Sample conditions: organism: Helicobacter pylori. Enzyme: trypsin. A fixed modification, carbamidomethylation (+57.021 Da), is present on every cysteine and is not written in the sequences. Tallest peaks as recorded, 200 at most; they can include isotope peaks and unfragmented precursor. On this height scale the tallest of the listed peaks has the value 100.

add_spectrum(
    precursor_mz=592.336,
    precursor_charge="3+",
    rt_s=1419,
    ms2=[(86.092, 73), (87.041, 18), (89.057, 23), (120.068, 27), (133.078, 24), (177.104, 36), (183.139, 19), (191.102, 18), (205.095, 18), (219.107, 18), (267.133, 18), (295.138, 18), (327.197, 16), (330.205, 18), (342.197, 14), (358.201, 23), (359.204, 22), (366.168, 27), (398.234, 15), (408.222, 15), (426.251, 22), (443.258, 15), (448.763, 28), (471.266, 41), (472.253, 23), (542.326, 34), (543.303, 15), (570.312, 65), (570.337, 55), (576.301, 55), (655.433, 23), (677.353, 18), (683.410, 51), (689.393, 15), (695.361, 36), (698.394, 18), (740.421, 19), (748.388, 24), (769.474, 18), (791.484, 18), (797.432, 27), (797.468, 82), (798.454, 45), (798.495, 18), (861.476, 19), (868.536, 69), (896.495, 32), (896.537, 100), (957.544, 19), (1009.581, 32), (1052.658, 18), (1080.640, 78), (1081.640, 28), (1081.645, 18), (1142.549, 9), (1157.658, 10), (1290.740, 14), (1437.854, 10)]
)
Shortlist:
- RSGGIVIGGVIAPIFFAT: 0.99
Mods: none
Calculated mass: 1774.0141 Da
Share of listed intensity explained: 43%
Bonds covered: 9 of 17
Organism: Helicobacter pylori
Neutral mass: 1773.986 Da
Cleavage: one end was not made by the enzyme
Order not shown by the fragments: R1-I5, I11-A12, P13-F15
Marked peaks: 120.068 -> y1, 191.102 -> y2, 448.763 -> b10^2+, 471.266 -> b5, 570.337 -> b6, 677.353 -> y6-H2O, 683.410 -> b7, 695.361 -> y6, 748.388 -> y7-H2O, 797.468 -> b9, 861.476 -> y8-H2O, 868.536 -> a10, 896.537 -> b10, 1052.658 -> a12, 1080.640 -> b12, 1081.640 -> b12 M+1, 1081.645 -> b12 M+1, 1437.854 -> b15